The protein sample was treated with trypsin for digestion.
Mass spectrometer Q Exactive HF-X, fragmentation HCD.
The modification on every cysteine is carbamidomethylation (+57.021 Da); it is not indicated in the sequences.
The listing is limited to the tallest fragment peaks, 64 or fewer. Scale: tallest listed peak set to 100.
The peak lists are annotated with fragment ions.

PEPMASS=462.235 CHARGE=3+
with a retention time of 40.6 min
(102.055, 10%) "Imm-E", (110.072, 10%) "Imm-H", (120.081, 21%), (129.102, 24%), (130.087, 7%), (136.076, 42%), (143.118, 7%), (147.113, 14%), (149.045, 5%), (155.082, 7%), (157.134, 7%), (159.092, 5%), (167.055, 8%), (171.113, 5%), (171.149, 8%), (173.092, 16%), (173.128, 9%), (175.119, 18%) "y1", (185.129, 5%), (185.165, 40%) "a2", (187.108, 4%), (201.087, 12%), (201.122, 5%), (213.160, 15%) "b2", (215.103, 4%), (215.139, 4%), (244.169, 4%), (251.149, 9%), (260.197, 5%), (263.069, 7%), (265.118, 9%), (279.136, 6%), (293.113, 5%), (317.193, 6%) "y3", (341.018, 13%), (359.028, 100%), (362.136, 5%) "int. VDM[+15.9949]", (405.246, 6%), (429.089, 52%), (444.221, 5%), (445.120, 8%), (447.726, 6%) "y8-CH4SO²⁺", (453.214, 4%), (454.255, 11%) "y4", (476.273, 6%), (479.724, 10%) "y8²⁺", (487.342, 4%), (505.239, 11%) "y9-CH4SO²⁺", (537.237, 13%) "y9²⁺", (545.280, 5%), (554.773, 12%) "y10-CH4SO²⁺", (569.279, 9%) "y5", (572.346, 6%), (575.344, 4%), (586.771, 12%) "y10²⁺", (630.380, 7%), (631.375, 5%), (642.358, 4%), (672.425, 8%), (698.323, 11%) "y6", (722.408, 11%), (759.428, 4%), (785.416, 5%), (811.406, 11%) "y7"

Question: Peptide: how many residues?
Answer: Peptide length = 12 residues.

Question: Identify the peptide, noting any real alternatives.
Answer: {"IVVDM[+15.9949]LEDHAAR": "99%"}

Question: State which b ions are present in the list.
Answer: b2.

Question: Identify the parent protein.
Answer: 5'-3' exoribonuclease (Esi_0561_0009, D7G4F2), residues 17 to 28.